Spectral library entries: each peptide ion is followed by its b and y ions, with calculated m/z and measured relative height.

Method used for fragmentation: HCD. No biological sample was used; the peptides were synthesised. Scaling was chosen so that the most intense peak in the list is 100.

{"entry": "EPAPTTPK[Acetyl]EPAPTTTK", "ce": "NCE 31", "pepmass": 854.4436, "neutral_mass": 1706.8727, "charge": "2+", "ions": [[147.113, 3, "y1+"], [227.103, 4, "b2+"], [248.160, 6, "y2+"], [298.140, 4, "b3+"], [349.208, 5, "y3+"], [395.193, 2, "b4+"], [496.240, 1, "b5+"], [547.309, 42, "y5+"], [556.303, 37, "y10++"], [597.288, 3, "b6+"], [606.827, 15, "y11++"], [618.346, 4, "y6+"], [705.877, 27, "y13++"], [715.398, 60, "y7+"], [741.396, 5, "y14++"], [789.922, 2, "y15++"], [844.441, 14, "y8+"], [864.446, 6, "b8+"], [993.489, 2, "b9+"], [1014.547, 6, "y9+"], [1111.599, 100, "y10+"], [1161.579, 2, "b11+"], [1212.647, 17, "y11+"], [1313.695, 7, "y12+"], [1410.747, 16, "y13+"], [1481.785, 4, "y14+"]]}

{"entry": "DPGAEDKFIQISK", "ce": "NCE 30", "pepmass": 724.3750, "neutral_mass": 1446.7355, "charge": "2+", "ions": [[147.113, 5, "y1+"], [213.087, 4, "b2+"], [234.145, 19, "y2+"], [270.108, 7, "b3+"], [341.146, 6, "b4+"], [347.229, 7, "y3+"], [470.188, 7, "b5+"], [475.287, 5, "y4+"], [551.264, 2, "b10++"], [585.215, 2, "b6+"], [588.372, 3, "y5+"], [589.824, 3, "y10++"], [618.335, 8, "y11++"], [666.862, 100, "y12++"], [713.310, 1, "b7+"], [735.440, 4, "y6+"], [860.378, 2, "b8+"], [863.535, 4, "y7+"], [973.463, 3, "b9+"], [978.562, 4, "y8+"], [1101.521, 3, "b10+"], [1107.604, 5, "y9+"], [1178.642, 1, "y10+"], [1214.605, 2, "b11+"], [1235.663, 3, "y11+"]]}

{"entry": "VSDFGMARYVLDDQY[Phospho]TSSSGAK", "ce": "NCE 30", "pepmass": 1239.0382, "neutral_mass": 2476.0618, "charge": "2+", "ions": [[147.113, 21, "y1+"], [218.150, 30, "y2+"], [275.171, 55, "y3+"], [302.135, 14, "b3+"], [362.203, 57, "y4+"], [449.235, 44, "y5+"], [536.267, 55, "y6+"], [637.315, 54, "y7+"], [864.403, 21, "b8+"], [880.345, 26, "y8+"], [920.909, 22, "y16++"], [1008.403, 51, "y9+"], [1027.467, 17, "b9+"], [1088.474, 100, "y19++"], [1123.430, 56, "y10+"], [1126.535, 46, "b10+"], [1351.541, 23, "y12+"], [1354.646, 68, "b12+"], [1469.673, 38, "b13+"], [1597.732, 23, "b14+"]]}

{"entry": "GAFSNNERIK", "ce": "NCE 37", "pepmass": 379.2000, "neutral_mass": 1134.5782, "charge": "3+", "ions": [[129.066, 81, "b2+"], [147.113, 40, "y1+"], [260.197, 13, "y2+"], [273.174, 3, "y4++"], [330.195, 9, "y5++"], [387.217, 11, "y6++"], [416.298, 55, "y3+"], [430.733, 22, "y7++"], [504.267, 7, "y8++"], [545.341, 56, "y4+"], [659.383, 100, "y5+"], [773.426, 66, "y6+"], [860.458, 83, "y7+"]]}

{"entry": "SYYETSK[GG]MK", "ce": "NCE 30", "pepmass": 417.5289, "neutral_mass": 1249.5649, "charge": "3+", "ions": [[147.113, 29, "y1+"], [251.103, 38, "b2+"], [278.153, 34, "y2+"], [354.689, 3, "y5++"], [414.166, 8, "b3+"], [520.291, 37, "y3+"], [607.323, 45, "y4+"], [708.371, 100, "y5+"], [837.413, 37, "y6+"], [1000.477, 3, "y7+"]]}

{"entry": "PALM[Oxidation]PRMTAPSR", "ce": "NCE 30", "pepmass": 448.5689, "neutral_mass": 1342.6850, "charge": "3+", "ions": [[169.097, 28, "b2+"], [175.119, 10, "y1+"], [180.106, 1, "y3++"], [282.181, 3, "b3+"], [359.204, 4, "y3+"], [429.217, 3, "b4+"], [430.241, 1, "y4+"], [457.733, 4, "b8++"], [458.245, 31, "y8++"], [531.289, 4, "y5+"], [531.763, 14, "y9++"], [588.305, 68, "y10++"], [623.823, 100, "y11++"], [662.329, 4, "y6+"]]}

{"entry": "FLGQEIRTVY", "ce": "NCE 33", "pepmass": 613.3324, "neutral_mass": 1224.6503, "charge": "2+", "ions": [[182.081, 11, "y1+"], [261.160, 18, "b2+"], [281.150, 1, "y2+"], [318.181, 3, "b3+"], [422.737, 1, "b7++"], [446.240, 2, "b4+"], [473.261, 2, "b8++"], [538.298, 9, "y4+"], [575.282, 2, "b5+"], [651.382, 19, "y5+"], [780.425, 21, "y6+"], [844.468, 2, "b7+"], [908.484, 8, "y7+"], [945.515, 5, "b8+"], [965.505, 100, "y8+"], [1044.584, 2, "b9+"], [1078.589, 8, "y9+"]]}

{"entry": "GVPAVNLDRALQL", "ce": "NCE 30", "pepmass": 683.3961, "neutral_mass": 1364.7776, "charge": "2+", "ions": [[132.102, 9, "y1+"], [157.097, 6, "b2+"], [254.150, 19, "b3+"], [260.160, 18, "y2+"], [325.187, 15, "b4+"], [424.255, 6, "b5+"], [497.277, 3, "b10++"], [600.383, 8, "y5+"], [605.351, 100, "y11++"], [715.410, 18, "y6+"], [828.494, 18, "y7+"], [942.537, 54, "y8+"], [1041.605, 36, "y9+"], [1106.632, 14, "b11+"], [1112.642, 20, "y10+"], [1209.695, 19, "y11+"]]}

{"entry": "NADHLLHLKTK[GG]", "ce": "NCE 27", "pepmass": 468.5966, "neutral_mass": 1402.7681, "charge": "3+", "ions": [[186.087, 22, "b2+"], [261.156, 10, "y1+"], [301.114, 3, "b3+"], [362.203, 11, "y2+"], [370.724, 10, "y5++"], [401.204, 14, "b7++"], [427.266, 3, "y6++"], [438.173, 5, "b4+"], [457.746, 2, "b8++"], [483.808, 3, "y7++"], [490.298, 12, "y3+"], [521.793, 4, "b9++"], [551.257, 10, "b5+"], [552.338, 27, "y8++"], [572.317, 6, "b10++"], [603.382, 23, "y4+"], [609.851, 65, "y9++"], [645.370, 100, "y10++"], [664.341, 11, "b6+"], [740.441, 16, "y5+"], [801.400, 5, "b7+"], [853.525, 10, "y6+"], [914.484, 3, "b8+"], [966.609, 5, "y7+"], [1042.579, 2, "b9+"]]}

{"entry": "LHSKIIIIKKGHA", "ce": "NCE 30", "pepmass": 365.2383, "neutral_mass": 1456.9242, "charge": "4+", "ions": [[227.114, 33, "y2+"], [233.642, 20, "b4++"], [251.150, 100, "b2+"], [270.666, 9, "y5++"], [284.135, 64, "y3+"], [290.184, 16, "b5++"], [327.208, 31, "y6++"], [338.182, 22, "b3+"], [346.726, 20, "b6++"], [383.750, 58, "y7++"], [403.268, 19, "b7++"], [412.230, 78, "y4+"], [440.292, 52, "y8++"], [448.954, 49, "y12+++"], [466.277, 36, "b4+"], [496.834, 10, "y9++"], [540.325, 82, "y5+"], [579.361, 37, "b5+"], [653.409, 77, "y6+"], [692.445, 25, "b6+"], [766.493, 27, "y7+"], [805.529, 9, "b7+"]]}